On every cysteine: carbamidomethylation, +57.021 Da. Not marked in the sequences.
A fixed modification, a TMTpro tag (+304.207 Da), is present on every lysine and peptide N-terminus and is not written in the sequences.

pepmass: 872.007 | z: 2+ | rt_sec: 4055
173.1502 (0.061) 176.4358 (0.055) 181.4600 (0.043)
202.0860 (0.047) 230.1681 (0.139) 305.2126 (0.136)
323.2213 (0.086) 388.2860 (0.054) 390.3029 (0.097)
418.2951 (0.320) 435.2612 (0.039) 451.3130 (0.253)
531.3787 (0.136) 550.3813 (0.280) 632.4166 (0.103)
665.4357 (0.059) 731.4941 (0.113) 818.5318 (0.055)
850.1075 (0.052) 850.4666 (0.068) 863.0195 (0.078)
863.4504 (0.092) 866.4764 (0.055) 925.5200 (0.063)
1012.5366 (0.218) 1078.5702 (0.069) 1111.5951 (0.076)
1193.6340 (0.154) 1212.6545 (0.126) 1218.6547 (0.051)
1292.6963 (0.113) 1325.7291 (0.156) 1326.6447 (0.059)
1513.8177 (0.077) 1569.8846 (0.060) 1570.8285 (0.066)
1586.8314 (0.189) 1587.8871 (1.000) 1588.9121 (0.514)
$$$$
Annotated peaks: y1 +K at 451.3130, y2 +V at 550.3813, y6 at 1012.5366, y7 +V at 1111.5951, y8 +T at 1212.6545, y9 +I at 1325.7291, b1 +I at 418.2951, b2 +I at 531.3787, b3 +T at 632.4166, b4 +V at 731.4941, b5 +S at 818.5318, b8 +MED at 1193.6340, b9 +V at 1292.6963, a1 at 390.3029, p-H2O^2 at 863.0195, cleaved tag at 305.2126
Match: IITVSMEDVK
Confidence in the match: very strong, 99%
Modifications: only the fixed ones
Calculated monoisotopic mass: 1742.0145 Da
Intensity explained: 45%
Bonds covered: 7 of 9
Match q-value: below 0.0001
Taxon: Homo sapiens
Observed mass: 1741.999 Da
Order not fixed by the main ion series: M6-D8

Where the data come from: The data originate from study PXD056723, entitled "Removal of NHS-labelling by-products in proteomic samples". Organisms in this study: Homo sapiens and Bos taurus. Recorded for this sample: strain: Expi293; material: cell line tryptic peptides; treatment: Tris quench. The digestion used trypsin. MS2 spectra: HCD, acquired on Orbitrap Ascend.